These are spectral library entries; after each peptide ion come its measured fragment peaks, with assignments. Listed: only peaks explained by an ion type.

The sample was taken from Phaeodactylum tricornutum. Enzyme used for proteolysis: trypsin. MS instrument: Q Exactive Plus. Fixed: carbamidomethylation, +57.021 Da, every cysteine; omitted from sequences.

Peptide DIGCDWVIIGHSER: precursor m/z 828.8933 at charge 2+
* 133.042 (113) (imm. C(cam))
* 143.117 (92) (int(IG-CO))
* 159.091 (161) (imm. W)
* 171.112 (70) (int(IG))
* 175.118 (391) (y1)
* 201.123 (722) (a2)
* 218.059 (96) (int(GC))
* 229.117 (260) (b2)
* 276.064 (73) (int(CD))
* 286.140 (104) (b3)
* 302.112 (121) (int(DW))
* 333.084 (276) (int(GCD))
* 391.191 (161) (y3)
* 401.182 (73) (int(DWV))
* 446.168 (98) (b4)
* 462.141 (74) (int(CDW))
* 519.165 (89) (int(GCDW))
* 528.247 (163) (y4)
* 561.195 (77) (b5)
* 585.272 (873) (y5)
* 698.355 (716) (y6)
* 811.439 (999) (y7)
* 846.341 (102) (b7)
* 910.507 (550) (y8)
* 1096.588 (324) (y9)
* 1211.615 (277) (y10)
* 1428.667 (201) (y12)
Confidence: secure

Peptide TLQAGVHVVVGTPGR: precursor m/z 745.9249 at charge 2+
* 110.071 (230) (imm. H)
* 172.108 (95) (int(QA-CO))
* 175.119 (233) (y1)
* 187.144 (706) (a2)
* 200.102 (150) (int(QA))
* 209.139 (97) (int(VH-CO))
* 215.138 (311) (b2)
* 237.134 (132) (int(VH))
* 312.165 (172) (y3-NH3)
* 329.192 (374) (y3)
* 343.197 (275) (b3)
* 461.266 (257) (y9++)
* 471.255 (103) (b5)
* 487.261 (499) (y5)
* 574.829 (211) (y12++)
* 586.329 (461) (y6)
* 629.853 (245) (y13-H2O++)
* 638.860 (171) (y13++)
* 679.386 (96) (a7)
* 685.397 (924) (y7)
* 695.399 (99) (y14++)
* 707.381 (319) (b7)
* 736.914 (129) (prec-H2O++)
* 784.466 (662) (y8)
* 806.448 (225) (b8)
* 905.520 (135) (b9)
* 921.524 (999) (y9)
* 1004.579 (109) (b10)
* 1020.597 (147) (y10)
* 1077.614 (585) (y11)
* 1148.652 (499) (y12)
* 1276.715 (220) (y13)
Confidence: secure

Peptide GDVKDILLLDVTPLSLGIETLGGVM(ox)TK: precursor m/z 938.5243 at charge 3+
* 280.163 (678) (int(VTP-H2O))
* 298.176 (206) (int(VTP))
* 342.202 (401) (int(DIL))
* 344.180 (831) (int(IET))
* 395.194 (487) (y3)
* 457.264 (453) (int(IETL))
* 470.296 (244) (int(KDIL))
* 515.241 (182) (b5)
* 544.307 (504) (y6-CH4SO)
* 551.279 (181) (y5)
* 608.304 (999) (y6)
* 628.329 (437) (b6)
* 721.390 (357) (y7)
* 741.412 (735) (b7)
* 822.435 (226) (y8)
* 854.500 (648) (b8)
* 887.479 (207) (y9-CH4SO)
* 951.472 (695) (y9)
* 967.588 (189) (b9)
* 1057.584 (626) (y11-CH4SO)
* 1082.608 (554) (b10)
* 1121.582 (955) (y11)
* 1282.722 (227) (b12)
* 1321.713 (191) (y13)
* 1531.829 (570) (y15)
Confidence: secure

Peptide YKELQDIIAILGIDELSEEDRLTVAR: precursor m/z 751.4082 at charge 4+
* 215.138 (35) (int(LT))
* 227.174 (37) (int(II))
* 229.117 (30) (int(DI))
* 245.075 (31) (int(DE))
* 286.137 (37) (int(GID))
* 298.210 (29) (int(IIA))
* 358.159 (25) (int(IDE))
* 358.230 (74) (y6++)
* 415.743 (25) (y7++)
* 480.263 (36) (y8++)
* 537.791 (59) (b9++)
* 559.350 (30) (y5)
* 588.300 (72) (y10++)
* 644.843 (100) (y11++)
* 662.345 (31) (b5)
* 700.364 (29) (y12-H2O++)
* 709.364 (179) (y12++)
* 715.452 (56) (y6)
* 766.876 (250) (y13++)
* 777.374 (88) (b6)
* 823.418 (131) (y14++)
* 851.929 (999) (y15++)
* 873.434 (25) (b7-NH3)
* 890.457 (166) (b7)
* 908.473 (332) (y16++)
* 965.016 (99) (y17++)
* 1000.530 (138) (y18++)
* 1003.540 (70) (b8)
* 1074.575 (272) (b9)
* 1158.570 (48) (y10-NH3)
* 1187.658 (127) (b10)
Confidence: secure

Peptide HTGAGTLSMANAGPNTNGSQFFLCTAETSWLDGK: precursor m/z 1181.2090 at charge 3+
* 313.151 (108) (int(PNT))
* 319.160 (705) (y3)
* 432.243 (599) (y4)
* 618.324 (529) (y5)
* 620.313 (256) (b7-H2O)
* 638.324 (317) (b7)
* 705.356 (587) (y6)
* 707.347 (238) (b8-H2O)
* 725.347 (225) (b8)
* 806.406 (733) (y7)
* 838.384 (301) (b9-H2O)
* 856.396 (400) (b9)
* 927.429 (542) (b10)
* 935.440 (518) (y8)
* 1006.484 (601) (y9)
* 1041.473 (604) (b11)
* 1094.492 (186) (b12-H2O)
* 1095.498 (223) (b12-NH3)
* 1107.529 (698) (y10)
* 1112.512 (797) (b12)
* 1151.520 (107) (b13-H2O)
* 1152.519 (195) (b13-NH3)
* 1169.533 (784) (b13)
* 1249.552 (106) (b14-NH3)
* 1267.560 (999) (y11)
* 1380.639 (828) (b15)
* 1481.681 (106) (b16)
* 1527.715 (525) (y13)
* 1595.739 (105) (b17)
* 1674.771 (356) (y14)
Confidence: secure

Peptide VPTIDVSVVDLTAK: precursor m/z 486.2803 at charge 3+
* 129.102 (357) (y1-H2O)
* 130.086 (183) (y1-NH3)
* 147.112 (365) (y1)
* 159.112 (318) (int(VS-CO))
* 169.133 (161) (a2)
* 171.112 (116) (int(PT-CO))
* 181.096 (165) (int(PT-H2O))
* 187.107 (257) (int(VS))
* 187.144 (137) (int(TI-CO))
* 197.128 (234) (b2)
* 199.107 (220) (int(PT))
* 201.122 (240) (y2-NH3)
* 215.102 (164) (int(DV))
* 215.138 (130) (int(TI))
* 218.149 (486) (y2)
* 229.118 (180) (int(ID))
* 294.180 (182) (int(PTI-H2O))
* 298.174 (149) (b3)
* 312.154 (252) (int(TID-H2O))
* 312.190 (118) (int(PTI))
* 319.197 (511) (y3)
* 328.186 (130) (int(IDV))
* 330.164 (169) (int(TID))
* 427.216 (736) (int(PTID))
* 432.280 (507) (y4)
* 508.275 (182) (b5-H2O)
* 526.286 (710) (b5)
* 547.307 (970) (y5)
* 597.358 (141) (a6)
* 625.353 (138) (b6)
* 646.374 (999) (y6)
* 694.374 (483) (b7-H2O)
* 712.385 (179) (b7)
* 745.445 (192) (y7)
Confidence: secure